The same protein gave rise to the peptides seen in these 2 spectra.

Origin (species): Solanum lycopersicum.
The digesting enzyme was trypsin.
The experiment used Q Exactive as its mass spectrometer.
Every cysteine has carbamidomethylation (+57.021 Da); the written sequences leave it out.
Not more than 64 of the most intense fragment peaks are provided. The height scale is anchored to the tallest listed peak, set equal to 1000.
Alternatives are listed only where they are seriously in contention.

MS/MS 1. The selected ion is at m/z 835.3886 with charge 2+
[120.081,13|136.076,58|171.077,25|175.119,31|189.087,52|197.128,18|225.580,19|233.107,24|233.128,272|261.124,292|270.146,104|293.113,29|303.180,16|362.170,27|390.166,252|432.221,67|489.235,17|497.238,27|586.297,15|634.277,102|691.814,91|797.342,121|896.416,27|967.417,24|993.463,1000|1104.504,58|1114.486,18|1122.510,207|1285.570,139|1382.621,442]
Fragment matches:
  993.463 y9
  1382.621 y12
  261.124 int(PY)
  233.128 int(PY-28)
  390.166 y7-18^2
  1122.510 y10
  1285.570 y11
  797.342 y7
  270.146 b3-18
  634.277 y6
  691.814 y12^2
  432.221 y4
  1104.504 y10-18
  136.076 imm(Y)
  189.087 b2
  175.119 y1
  293.113 int(YE)
  896.416 y8
  497.238 y9^2
  171.077 b2-18
  197.128 int(VP)
  489.235 int(VPYE)
  303.180 y3
Sequences that fit:
- TSVPYEPVYSDEGAR | confident

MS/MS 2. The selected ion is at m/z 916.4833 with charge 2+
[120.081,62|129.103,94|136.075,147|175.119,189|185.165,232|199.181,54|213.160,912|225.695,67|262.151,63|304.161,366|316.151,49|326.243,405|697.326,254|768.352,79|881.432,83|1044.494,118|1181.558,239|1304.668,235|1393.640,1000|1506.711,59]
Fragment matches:
  1393.640 y11
  213.160 b2
  326.243 b3
  304.161 y2
  697.326 y11^2
  1181.558 y9
  185.165 a2
  175.119 y1
  136.075 imm(Y)
  1044.494 y8
  881.432 y7
  768.352 y6
  120.081 imm(F)
  1506.711 y12
Sequences that fit:
- LVIIPDHYIFTTDER | confident

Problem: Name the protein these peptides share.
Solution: Aconitase/3-isopropylmalate dehydratase large subunit alpha/beta/alpha domain-containing protein (A0A3Q7FF30).

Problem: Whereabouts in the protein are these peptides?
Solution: LVIIPDHYIFTTDER (101-115), TSVPYEPVYSDEGAR (293-307).

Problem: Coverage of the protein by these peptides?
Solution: Of the 499 residues in the protein, the peptides cover 30, or 6%.